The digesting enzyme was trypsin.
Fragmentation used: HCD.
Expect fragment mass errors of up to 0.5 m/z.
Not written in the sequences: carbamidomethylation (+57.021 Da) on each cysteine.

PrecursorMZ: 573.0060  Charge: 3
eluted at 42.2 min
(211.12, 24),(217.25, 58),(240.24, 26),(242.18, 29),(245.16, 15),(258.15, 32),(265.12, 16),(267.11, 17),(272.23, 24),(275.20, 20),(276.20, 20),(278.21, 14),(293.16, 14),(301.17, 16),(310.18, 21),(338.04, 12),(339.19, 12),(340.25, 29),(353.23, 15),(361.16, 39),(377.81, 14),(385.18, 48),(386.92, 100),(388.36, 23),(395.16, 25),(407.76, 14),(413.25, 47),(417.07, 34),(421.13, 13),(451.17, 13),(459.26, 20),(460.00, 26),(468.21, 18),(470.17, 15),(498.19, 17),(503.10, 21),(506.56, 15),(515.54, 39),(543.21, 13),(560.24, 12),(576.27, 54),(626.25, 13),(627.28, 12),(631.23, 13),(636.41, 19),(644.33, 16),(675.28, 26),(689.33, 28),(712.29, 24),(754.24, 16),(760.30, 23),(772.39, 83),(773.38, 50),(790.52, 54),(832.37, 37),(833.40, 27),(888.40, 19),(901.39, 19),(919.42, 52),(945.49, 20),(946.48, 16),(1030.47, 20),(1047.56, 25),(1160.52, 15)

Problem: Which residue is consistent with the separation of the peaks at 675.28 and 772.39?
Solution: gap=97.11; residue=proline (P); residue mass=97.05

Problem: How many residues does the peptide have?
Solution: Number of residues: 17.

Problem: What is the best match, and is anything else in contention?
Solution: PLVLHGGTGIPTADIKK, 0.99

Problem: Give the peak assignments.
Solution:
275.20 y2
675.28 y6
772.39 y7
470.17 y14 3+
211.12 b2
310.18 b3
560.24 b5
832.37 b9
417.07 b9 2+
945.49 b10
407.76 b9-H2O 2+
386.92 y7 2+ or y12 3+
388.36 y3 or b8 2+
503.10 y4 or y15 3+
754.24 y15 2+ or y7-H2O
773.38 y7 13C

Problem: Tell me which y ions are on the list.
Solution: y2, y6, y7 and y14.

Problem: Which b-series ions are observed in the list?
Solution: b2, b3, b5, b9 and b10.

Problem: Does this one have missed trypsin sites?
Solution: Cleavage was missed after K16, for a total of 1.